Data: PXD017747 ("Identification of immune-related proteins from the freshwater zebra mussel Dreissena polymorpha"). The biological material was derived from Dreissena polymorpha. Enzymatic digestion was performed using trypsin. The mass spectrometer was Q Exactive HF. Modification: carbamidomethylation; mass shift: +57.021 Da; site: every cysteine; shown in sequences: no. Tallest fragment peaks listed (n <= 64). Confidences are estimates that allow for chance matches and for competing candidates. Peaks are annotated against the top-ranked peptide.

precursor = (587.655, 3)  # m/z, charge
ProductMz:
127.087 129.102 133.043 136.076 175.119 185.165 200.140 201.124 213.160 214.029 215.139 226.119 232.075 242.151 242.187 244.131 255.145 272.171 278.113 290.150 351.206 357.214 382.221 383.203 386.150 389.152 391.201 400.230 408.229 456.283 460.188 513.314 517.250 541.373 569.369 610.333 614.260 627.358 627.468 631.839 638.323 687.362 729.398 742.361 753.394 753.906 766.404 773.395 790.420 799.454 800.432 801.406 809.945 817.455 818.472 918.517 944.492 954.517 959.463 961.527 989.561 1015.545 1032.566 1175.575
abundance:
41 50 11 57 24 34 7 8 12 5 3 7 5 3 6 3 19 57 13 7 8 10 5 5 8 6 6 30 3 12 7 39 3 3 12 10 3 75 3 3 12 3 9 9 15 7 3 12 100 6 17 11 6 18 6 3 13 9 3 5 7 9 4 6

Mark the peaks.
[(175.119, "y1"), (272.171, "y2"), (400.230, "y3"), (513.314, "y4"), (627.358, "y5"), (790.420, "y6"), (961.527, "y7"), (1032.566, "y8"), (213.160, "b2"), (456.283, "b4"), (569.369, "b5"), (729.398, "b6"), (800.432, "b7"), (255.145, "y2-NH3"), (382.221, "y3-H2O"), (383.203, "y3-NH3"), (610.333, "y5-NH3"), (773.395, "y6-NH3"), (944.492, "y7-NH3"), (1175.575, "y9-NH3"), (954.517, "b8-NH3"), (185.165, "a2"), (541.373, "a5"), (226.119, "internal-QP"), (232.075, "internal-CA"), (242.151, "internal-LQ"), (242.187, "internal-LK"), (244.131, "internal-KD"), (278.113, "internal-YN"), (357.214, "internal-LKD"), (389.152, "internal-DIC"), (391.201, "internal-YNL"), (460.188, "internal-DICA"), (133.043, "immonium C(cam)"), (136.076, "immonium Y")]

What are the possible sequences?
VLKDICAK[+43.0058]YNLQPR - 90%

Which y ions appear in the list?
y1, y2, y3, y4, y5, y6, y7 and y8.